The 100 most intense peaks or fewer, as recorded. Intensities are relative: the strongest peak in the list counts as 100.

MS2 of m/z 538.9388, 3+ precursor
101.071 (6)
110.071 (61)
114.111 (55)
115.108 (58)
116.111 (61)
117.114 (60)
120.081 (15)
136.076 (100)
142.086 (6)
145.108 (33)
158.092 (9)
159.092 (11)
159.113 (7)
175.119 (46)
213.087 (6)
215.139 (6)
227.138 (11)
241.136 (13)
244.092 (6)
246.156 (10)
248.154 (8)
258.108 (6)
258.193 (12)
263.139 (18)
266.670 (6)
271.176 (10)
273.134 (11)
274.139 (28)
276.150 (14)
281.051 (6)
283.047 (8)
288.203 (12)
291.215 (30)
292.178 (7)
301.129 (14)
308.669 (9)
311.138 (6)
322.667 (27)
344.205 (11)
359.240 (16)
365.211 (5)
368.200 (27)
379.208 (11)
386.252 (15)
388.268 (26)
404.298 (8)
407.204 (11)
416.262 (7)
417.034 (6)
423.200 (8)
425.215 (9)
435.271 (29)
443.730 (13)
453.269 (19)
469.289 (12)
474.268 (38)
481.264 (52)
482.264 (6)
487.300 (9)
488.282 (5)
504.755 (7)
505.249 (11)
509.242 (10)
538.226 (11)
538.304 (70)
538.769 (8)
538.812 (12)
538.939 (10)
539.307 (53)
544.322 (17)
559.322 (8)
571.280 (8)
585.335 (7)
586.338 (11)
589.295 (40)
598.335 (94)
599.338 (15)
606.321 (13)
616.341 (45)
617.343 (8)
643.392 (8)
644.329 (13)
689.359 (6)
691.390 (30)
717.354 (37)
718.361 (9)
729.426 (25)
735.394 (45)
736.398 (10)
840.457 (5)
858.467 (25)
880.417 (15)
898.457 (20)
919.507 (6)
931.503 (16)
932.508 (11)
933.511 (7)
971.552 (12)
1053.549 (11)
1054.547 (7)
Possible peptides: {"[iTRAQ4plex]-LTDN[Deamidated]QYHYFLR": "99%"}
Calculated monoisotopic mass: 1613.7960 Da
Explained intensity: 53%
Backbone bonds with an ion: 10 of 10
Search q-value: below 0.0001
Organism: Mus musculus
Observed mass: 1613.795 Da
Interpreted peaks: immonium Y (136.076), y4 (598.335), reporter (116.111), immonium H (110.071), reporter (117.114), reporter (115.108), reporter (114.111), y1 (175.119), y5 (735.394), b4 (589.295), b3 (474.268), b5 (717.354), whole tag (145.108), y3 (435.271), y5 2+ (368.200), y6 (898.457), b2 (359.240), immonium F (120.081), y4 13C (599.338), b6 (880.417), int. YH (301.129), y2 (288.203), b1 (258.193), int. YH-CO (273.134), y7-NH3 2+ (505.249), y5 13C (736.398), prec 3+ (538.939), b7 2+ (509.242), y2-NH3 (271.176), b5 13C (718.361), y1-NH3 (158.092), y8 2+ (571.280), immonium Q (101.071), int. N[Deamidated]Q (244.092), a5 (689.359), int. YF (311.138)

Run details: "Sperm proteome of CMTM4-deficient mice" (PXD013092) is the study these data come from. Taxonomy: Mus musculus. Conditions of this sample: material: sperm; itraq mix: Cmtm4 knockout and wild type. The digesting enzyme was trypsin. Data were collected on Q Exactive.